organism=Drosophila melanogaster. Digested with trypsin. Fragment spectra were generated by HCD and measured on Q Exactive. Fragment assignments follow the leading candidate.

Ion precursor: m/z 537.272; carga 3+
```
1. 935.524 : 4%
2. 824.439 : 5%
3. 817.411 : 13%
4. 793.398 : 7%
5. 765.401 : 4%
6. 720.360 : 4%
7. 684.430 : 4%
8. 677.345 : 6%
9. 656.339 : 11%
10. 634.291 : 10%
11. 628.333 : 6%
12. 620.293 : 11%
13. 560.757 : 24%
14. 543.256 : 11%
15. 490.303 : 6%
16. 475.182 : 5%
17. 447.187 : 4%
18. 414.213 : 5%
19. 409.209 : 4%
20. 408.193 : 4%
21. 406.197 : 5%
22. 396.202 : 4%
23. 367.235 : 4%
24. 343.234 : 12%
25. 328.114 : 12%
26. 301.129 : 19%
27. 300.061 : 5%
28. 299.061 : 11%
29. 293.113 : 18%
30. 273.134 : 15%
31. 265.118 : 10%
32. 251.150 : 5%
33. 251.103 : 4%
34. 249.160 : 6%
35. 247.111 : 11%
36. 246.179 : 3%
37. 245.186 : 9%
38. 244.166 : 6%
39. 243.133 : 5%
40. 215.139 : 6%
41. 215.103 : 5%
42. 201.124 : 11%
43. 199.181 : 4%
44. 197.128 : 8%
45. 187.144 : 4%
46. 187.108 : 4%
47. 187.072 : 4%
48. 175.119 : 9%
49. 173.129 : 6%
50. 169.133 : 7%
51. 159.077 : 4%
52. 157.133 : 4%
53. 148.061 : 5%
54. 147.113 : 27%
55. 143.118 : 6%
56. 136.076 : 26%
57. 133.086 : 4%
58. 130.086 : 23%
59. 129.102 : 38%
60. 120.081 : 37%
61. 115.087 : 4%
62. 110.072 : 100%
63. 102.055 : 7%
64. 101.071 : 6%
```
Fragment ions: 147.11: y_1 +K; 246.18: y_2 +V; 343.23: y_3 +P; 490.30: y_4 +F; 720.36: y_6 +DD; 817.41: y_7 +P; 409.21: y_7^2; 301.13: b_2 +HY; 414.21: b_3 +I; 543.26: b_4 +E; 656.34: b_5 +L; 793.40: b_6 +H; 560.76: b_9^2 +PDD; 634.29: b_10^2 +F; 129.10: y_1-H2O; 130.09: y_1-NH3; 396.20: b_3-H2O; 273.13: a_2; 765.40: a_6; 169.13: PV-CO internal; 197.13: PV internal; 215.14: IE-CO internal; 243.13: IE internal; 251.15: LH internal; 328.11: PDD internal; 406.20: YIE internal; 475.18: PDDF internal; 102.06: immonium E; 110.07: immonium H; 120.08: immonium F; 136.08: immonium Y
Best candidate: HYIELHPDDFPVK
Estimated confidence: 99%
Calculated mass: 1608.7936 Da
Share of listed intensity explained: 69%
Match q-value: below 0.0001
Protein: NADH dehydrogenase [ubiquinone] 1 subunit C2 (ND-B14.5B, Q9VQM2)
Taxon: Drosophila melanogaster
Observed mass: 1608.794 Da